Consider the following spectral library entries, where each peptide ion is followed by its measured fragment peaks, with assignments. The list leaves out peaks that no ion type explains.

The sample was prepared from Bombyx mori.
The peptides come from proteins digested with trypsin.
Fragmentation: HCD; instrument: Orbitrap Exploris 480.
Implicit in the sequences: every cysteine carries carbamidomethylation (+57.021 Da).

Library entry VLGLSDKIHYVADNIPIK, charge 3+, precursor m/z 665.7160
<pre>
171.113,24 [LG internal]
183.150,19 [IP-CO internal]
185.165,100 [a2+]
211.145,13 [IP internal]
213.160,30 [b2+]
260.197,11 [y2+]
270.182,20 [b3+]
357.251,77 [y3+]
584.379,10 [y5+]
705.901,8 [y12++]
763.415,10 [b14++]
770.443,21 [y7+]
806.938,13 [y14++]
869.509,18 [y8+]
891.996,39 [y16++]
948.539,10 [y17++]
1032.575,20 [y9+]
1169.632,26 [y10+]
</pre>
ID confidence: very strong, 99%

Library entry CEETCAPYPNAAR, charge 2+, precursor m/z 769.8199
<pre>
175.119,12 [y1+]
246.155,3 [y2+]
261.124,3 [PY internal]
262.086,24 [a2+]
272.070,3 [b2-H2O+]
290.081,33 [b2+]
317.193,3 [y3+]
391.128,3 [a3+]
401.114,4 [b3-H2O+]
419.124,23 [b3+]
502.162,8 [b4-H2O+]
511.264,6 [y5-NH3+]
520.172,8 [b4+]
528.290,28 [y5+]
691.355,6 [y6+]
788.406,100 [y7+]
859.444,34 [y8+]
1019.475,31 [y9+]
1120.523,29 [y10+]
1231.553,4 [y11-H2O+]
1249.567,20 [y11+]
</pre>
ID confidence: very strong, 99%

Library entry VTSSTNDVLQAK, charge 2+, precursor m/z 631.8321
<pre>
147.113,25 [y1+]
161.092,16 [TS-CO internal]
171.077,14 [TS-H2O internal]
173.129,100 [a2+]
183.113,33 [b2-H2O+]
189.088,16 [TS internal]
201.124,64 [b2+]
218.151,32 [y2+]
270.144,22 [b3-H2O+]
346.210,28 [y3+]
459.292,36 [y4+]
558.362,23 [y5+]
673.392,25 [y6+]
787.434,36 [y7+]
888.481,33 [y8+]
975.514,43 [y9+]
1062.546,90 [y10+]
1163.593,23 [y11+]
</pre>
ID confidence: very strong, 99%